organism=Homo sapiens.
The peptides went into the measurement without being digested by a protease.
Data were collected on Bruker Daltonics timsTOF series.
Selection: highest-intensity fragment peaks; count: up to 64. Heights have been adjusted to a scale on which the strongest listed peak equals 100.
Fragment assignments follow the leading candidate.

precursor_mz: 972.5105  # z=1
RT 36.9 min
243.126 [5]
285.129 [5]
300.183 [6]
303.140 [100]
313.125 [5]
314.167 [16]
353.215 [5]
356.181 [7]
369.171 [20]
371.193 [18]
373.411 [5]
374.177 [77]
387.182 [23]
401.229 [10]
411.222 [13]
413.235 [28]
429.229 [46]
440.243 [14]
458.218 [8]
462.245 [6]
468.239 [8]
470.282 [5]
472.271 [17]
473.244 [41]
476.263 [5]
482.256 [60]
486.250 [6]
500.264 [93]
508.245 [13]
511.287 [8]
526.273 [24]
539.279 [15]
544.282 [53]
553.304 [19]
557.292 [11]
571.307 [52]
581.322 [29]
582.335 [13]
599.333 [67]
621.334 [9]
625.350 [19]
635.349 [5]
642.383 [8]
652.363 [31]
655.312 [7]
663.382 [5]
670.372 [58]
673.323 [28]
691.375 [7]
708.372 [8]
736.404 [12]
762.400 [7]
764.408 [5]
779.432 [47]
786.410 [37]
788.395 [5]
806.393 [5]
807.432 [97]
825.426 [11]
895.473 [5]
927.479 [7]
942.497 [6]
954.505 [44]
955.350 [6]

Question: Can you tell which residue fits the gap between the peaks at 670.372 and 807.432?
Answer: Spacing 137.060 -> histidine (H), residue mass 137.059.

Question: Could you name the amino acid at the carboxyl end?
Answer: F, phenylalanine.

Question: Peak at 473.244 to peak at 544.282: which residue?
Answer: The interval measures 71.038 and matches alanine (A), residue mass 71.037.

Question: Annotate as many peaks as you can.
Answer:
| m/z | ion |
|---|---|
| 285.129 | y2-H2O+ |
| 300.183 | b3+ |
| 303.140 | y2+ |
| 314.167 | internal IEA |
| 371.193 | internal EAVA |
| 374.177 | y3+ |
| 401.229 | a4+ |
| 411.222 | b4-H2O+ |
| 413.235 | internal VIEA |
| 429.229 | b4+ |
| 472.271 | a5+ |
| 473.244 | y4+ |
| 482.256 | b5-H2O+ |
| 500.264 | b5+ |
| 544.282 | y5+ |
| 581.322 | b6-H2O+ |
| 582.335 | b6-H2O+ iso1 |
| 599.333 | b6+ |
| 642.383 | a7+ |
| 652.363 | b7-H2O+ |
| 655.312 | y6-H2O+ |
| 670.372 | b7+ |
| 673.323 | y6+ |
| 779.432 | a8+ |
| 786.410 | y7+ |
| 807.432 | b8+ |
| 954.505 | parent-H2O+ |

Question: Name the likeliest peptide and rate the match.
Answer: SVIEAVAHF
Posterior probability: 99%
Could also be: none in contention

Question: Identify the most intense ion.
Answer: The peak at m/z 303.140 is y2+: the last 2 residues (HF), charge 1+.